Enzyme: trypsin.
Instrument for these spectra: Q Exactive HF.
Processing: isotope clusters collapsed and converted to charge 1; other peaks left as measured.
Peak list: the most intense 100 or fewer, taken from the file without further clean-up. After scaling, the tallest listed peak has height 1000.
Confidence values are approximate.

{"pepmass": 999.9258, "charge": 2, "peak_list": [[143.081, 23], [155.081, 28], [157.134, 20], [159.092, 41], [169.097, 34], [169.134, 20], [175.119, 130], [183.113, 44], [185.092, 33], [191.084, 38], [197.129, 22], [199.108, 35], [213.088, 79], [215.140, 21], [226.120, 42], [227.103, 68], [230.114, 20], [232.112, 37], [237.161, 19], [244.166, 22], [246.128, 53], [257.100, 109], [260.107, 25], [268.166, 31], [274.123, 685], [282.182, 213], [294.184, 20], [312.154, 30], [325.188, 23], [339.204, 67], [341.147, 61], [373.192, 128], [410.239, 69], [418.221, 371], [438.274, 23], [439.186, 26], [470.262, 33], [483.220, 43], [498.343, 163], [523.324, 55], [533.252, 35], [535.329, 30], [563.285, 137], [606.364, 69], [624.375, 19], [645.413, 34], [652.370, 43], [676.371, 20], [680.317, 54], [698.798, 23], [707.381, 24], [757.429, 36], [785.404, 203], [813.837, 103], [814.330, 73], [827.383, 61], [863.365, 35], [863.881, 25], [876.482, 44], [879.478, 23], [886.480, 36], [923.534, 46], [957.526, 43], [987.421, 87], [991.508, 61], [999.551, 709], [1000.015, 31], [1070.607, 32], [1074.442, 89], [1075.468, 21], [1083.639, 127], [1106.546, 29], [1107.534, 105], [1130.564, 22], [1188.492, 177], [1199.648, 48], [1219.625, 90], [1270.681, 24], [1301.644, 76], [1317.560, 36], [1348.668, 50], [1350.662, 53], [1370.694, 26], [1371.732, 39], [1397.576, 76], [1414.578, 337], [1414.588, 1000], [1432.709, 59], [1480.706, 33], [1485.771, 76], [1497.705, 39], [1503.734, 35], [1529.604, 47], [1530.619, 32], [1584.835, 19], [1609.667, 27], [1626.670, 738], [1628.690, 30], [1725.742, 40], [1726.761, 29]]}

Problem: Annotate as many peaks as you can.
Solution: 175.119 [y1 +R], 418.221 [y3 +GW], 533.252 [y4 +D], 680.317 [y5 +F], 827.383 [y6 +F], 987.421 [y7 +C[+57.0215]], 1074.442 [y8 +S], 1188.492 [y9 +N], 1414.588 [y11 +PE], 1529.604 [y12 +D], 1626.670 [y13 +P], 813.837 [y13 2+], 1725.742 [y14 +V], 863.365 [y14 2+], 274.123 [b2 +IC[+57.0215]], 373.192 [b3 +V], 1397.576 [y11-NH3], 698.798 [y11-H2O 2+], 246.128 [a2], 169.134 [int(VP-CO)], 185.092 [int(PD-CO)], 197.129 [int(VP)], 199.108 [int(PE-CO)], 213.088 [int(PD)], 227.103 [int(PE)], 232.112 [int(C[+57.0215]V-CO)], 260.107 [int(C[+57.0215]V)], 312.154 [int(VPD)], 341.147 [int(PEN)], 439.186 [int(PDPE)], 159.092 [imm W], 1530.619 [y12 iso1]

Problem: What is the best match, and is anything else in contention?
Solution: IC[+57.0215]VPDPENSC[+57.0215]FFDGWR (confidence 99%)

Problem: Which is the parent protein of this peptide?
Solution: L-cysteine desulfhydrase Cds1 (sbnA5, A0ABY3ZB60), residues 220 to 235.

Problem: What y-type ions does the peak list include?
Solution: y1, y3, y4, y5, y6, y7, y8, y9, y11, y12, y13 and y14.

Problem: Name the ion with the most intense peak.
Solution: The signal at m/z 1414.588 corresponds to y11, namely the last 11 residues (PENSCFFDGWR), charge 1+.

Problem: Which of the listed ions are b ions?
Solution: b2 and b3.